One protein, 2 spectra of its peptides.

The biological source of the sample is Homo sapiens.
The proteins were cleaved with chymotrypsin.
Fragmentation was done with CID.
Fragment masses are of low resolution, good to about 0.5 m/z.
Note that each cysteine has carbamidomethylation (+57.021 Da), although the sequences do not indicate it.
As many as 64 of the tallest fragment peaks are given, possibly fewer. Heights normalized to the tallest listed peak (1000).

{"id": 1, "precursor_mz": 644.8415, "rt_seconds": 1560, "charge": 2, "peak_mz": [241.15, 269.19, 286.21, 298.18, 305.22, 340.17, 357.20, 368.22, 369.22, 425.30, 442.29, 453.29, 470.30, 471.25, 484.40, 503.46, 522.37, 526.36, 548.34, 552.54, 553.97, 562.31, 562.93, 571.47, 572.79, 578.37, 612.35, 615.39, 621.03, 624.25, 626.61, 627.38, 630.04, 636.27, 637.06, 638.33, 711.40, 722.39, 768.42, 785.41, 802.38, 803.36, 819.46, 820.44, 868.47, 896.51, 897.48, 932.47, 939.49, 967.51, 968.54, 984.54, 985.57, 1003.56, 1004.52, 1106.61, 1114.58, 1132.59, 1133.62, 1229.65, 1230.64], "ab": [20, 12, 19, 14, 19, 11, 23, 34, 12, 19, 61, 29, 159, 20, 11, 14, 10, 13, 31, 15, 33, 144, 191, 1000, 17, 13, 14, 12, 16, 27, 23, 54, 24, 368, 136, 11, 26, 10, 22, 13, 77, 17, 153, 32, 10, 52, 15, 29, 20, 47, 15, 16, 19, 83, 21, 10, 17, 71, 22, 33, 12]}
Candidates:
  REALPGSGQARF (99%)
Interpreted peaks:
- 819.46: y(8)
- 932.47: y(9)
- 1003.56: y(10)
- 1132.59: y(11)
- 357.20: b(3)
- 470.30: b(4)
- 624.25: b(6)
- 711.40: b(7)
- 768.42: b(8)
- 896.51: b(9)
- 967.51: b(10)
- 562.31: b(11)++
- 802.38: y(8)-NH3
- 453.29: b(4)-NH3
- 442.29: a(4)
- 939.49: a(10)
- 636.27: parent-H2O++
- 471.25: b(4) isotope
- 803.36: y(8)-NH3 isotope
- 820.44: y(8) isotope
- 897.48: b(9) isotope
- 968.54: b(10) isotope
- 1004.52: y(10) isotope
- 1133.62: y(11) isotope

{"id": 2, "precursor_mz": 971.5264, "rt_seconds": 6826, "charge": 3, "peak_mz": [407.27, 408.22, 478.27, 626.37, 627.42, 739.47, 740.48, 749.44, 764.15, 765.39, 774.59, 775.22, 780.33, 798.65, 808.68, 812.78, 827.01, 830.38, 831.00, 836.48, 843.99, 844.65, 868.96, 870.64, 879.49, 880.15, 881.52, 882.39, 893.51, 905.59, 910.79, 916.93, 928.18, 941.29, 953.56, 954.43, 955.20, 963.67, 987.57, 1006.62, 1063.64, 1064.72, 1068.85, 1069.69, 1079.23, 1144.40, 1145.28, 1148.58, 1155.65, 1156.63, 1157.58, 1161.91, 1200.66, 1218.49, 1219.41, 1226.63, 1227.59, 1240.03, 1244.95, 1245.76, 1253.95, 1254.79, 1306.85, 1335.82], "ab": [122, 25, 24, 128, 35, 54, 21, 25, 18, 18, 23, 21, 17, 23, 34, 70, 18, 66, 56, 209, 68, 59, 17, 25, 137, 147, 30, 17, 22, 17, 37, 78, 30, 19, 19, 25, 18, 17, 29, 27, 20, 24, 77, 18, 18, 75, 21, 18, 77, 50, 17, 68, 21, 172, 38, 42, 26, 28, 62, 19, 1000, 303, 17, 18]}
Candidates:
  RAVAIDLPGLGHSKEAAAPAPIGELAPGSF (99%)
Interpreted peaks:
- 407.27: y(4)
- 478.27: y(5)
- 987.57: y(10)
- 1155.65: y(12)
- 1226.63: y(13)
- 626.37: b(6)
- 739.47: b(7)
- 836.48: b(8)
- 893.51: b(9)
- 1006.62: b(10)
- 1063.64: b(11)
- 1200.66: b(12)
- 843.99: b(17)++
- 879.49: b(18)++
- 928.18: b(19)++
- 1068.85: b(22)++
- 1218.49: b(25)++
- 1253.95: b(26)++
- 408.22: y(4) isotope
- 627.42: b(6) isotope
- 740.48: b(7) isotope
- 1156.63: y(12) isotope
- 1227.59: y(13) isotope

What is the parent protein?
Putative protein-lysine deacylase ABHD14B (ABHD14B, Q96IU4).

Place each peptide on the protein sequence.
REALPGSGQARF (22-33), RAVAIDLPGLGHSKEAAAPAPIGELAPGSF (63-92).

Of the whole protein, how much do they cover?
42 of its 210 residues (20%).